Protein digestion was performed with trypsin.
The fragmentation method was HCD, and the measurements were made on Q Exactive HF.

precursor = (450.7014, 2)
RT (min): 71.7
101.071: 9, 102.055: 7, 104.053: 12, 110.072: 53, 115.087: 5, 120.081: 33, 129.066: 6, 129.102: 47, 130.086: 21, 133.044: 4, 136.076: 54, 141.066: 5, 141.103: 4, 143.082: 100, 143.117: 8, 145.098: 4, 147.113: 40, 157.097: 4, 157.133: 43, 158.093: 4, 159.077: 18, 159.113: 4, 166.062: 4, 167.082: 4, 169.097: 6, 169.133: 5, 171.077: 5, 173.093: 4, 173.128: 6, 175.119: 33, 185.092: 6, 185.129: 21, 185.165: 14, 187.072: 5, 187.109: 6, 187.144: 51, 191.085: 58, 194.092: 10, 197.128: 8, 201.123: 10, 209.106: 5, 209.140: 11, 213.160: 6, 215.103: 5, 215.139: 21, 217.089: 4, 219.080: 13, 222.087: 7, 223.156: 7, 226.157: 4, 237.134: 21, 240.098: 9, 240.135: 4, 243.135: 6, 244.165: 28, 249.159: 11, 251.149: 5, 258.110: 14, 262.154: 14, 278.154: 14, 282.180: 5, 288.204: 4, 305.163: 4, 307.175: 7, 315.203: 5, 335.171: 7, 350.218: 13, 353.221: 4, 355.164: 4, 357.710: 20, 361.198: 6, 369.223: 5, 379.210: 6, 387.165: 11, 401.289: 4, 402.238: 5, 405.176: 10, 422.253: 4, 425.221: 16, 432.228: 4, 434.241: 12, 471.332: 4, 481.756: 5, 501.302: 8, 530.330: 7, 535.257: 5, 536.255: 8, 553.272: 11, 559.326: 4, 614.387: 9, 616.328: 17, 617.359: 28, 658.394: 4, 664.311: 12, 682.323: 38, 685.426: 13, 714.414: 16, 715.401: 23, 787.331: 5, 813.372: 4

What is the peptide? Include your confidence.
SMEQFMK
Probability: 99%

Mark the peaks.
[(101.071, "imm. Q"), (102.055, "imm. E"), (104.053, "imm. M"), (120.081, "imm. F"), (129.102, "y1-H2O"), (130.086, "y1-NH3"), (147.113, "y1"), (191.085, "a2"), (219.080, "b2"), (278.154, "y2"), (387.165, "int. EQF-H2O"), (405.176, "int. EQF"), (425.221, "y3"), (536.255, "y4-NH3"), (664.311, "y5-H2O"), (682.323, "y5")]

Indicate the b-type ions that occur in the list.
b2.